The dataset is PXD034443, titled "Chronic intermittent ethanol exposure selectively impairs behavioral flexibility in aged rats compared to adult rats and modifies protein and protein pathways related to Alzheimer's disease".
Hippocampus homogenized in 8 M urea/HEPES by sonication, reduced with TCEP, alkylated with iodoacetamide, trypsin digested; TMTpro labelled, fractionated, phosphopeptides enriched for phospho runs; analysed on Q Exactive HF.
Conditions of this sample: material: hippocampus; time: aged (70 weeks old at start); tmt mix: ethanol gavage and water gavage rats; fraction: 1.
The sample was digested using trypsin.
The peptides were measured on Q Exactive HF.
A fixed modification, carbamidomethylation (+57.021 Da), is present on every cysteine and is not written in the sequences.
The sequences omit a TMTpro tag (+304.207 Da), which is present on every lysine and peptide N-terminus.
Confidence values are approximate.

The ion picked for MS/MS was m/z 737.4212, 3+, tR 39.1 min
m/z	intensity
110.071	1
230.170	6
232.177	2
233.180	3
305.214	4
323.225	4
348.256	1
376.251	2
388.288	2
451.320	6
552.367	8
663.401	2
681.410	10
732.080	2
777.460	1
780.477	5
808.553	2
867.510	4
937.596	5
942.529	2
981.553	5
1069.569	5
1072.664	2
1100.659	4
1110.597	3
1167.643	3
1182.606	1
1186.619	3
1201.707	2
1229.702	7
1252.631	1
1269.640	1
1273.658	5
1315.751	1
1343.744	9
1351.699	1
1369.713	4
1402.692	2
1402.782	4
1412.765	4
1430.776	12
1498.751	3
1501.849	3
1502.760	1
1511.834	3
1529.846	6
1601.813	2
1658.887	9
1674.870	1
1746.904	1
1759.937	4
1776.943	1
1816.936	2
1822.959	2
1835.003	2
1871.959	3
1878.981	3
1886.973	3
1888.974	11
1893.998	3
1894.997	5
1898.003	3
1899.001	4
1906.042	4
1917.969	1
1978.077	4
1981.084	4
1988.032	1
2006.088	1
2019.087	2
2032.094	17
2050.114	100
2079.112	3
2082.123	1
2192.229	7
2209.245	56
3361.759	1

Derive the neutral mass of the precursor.
2209.242 Da, where the mass equals 3 times (m/z − 1.00728).

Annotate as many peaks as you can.
- y1 +K, 451.32
- y2 +T, 552.37
- y3 +E, 681.41
- y4 +V, 780.48
- y5 +S, 867.51
- y6 +N, 981.55
- y7 +E, 1110.60
- y8 +Y, 1273.66
- y9 +E, 1402.69
- y10 +K, 1835.00
- b1 +A, 376.25
- b2 +K, 808.55
- b3 +E, 937.60
- b4 +Y, 1100.66
- b5 +E, 1229.70
- b6 +N, 1343.74
- b7 +S, 1430.78
- b8 +V, 1529.85
- b9 +E, 1658.89
- b10 +T, 1759.94
- y3-H2O, 663.40
- b7-H2O, 1412.77
- b8-H2O, 1511.83
- a1, 348.26
- a4, 1072.66
- a5, 1201.71
- a6, 1315.75
- a7, 1402.78
- a8, 1501.85
- cleaved tag, 305.21

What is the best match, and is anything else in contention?
AKEYENSVETK, 99%

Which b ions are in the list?
b1, b2, b3, b4, b5, b6, b7, b8, b9 and b10.